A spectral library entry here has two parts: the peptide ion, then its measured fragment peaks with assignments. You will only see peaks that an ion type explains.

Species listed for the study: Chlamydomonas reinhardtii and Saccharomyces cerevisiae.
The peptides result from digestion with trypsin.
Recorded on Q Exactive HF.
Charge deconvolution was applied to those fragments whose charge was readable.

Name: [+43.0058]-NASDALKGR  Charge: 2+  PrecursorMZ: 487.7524
(84.08 40.6) = imm K-NH3
(86.10 37.3) = imm L/I
(87.06 19.8) = imm N
(158.06 88.9) = b1
(158.09 32.3) = y1-NH3
(159.08 14.7) = internal-AS
(175.12 50.5) = y1
(229.09 42.5) = b2
(232.14 40.5) = y2
(360.24 33.6) = y3
(473.32 29.1) = y4
(544.36 47.5) = y5
(659.38 70.0) = y6
(746.42 100.0) = y7
(817.45 27.8) = y8
Confidence in the match: probable, 90%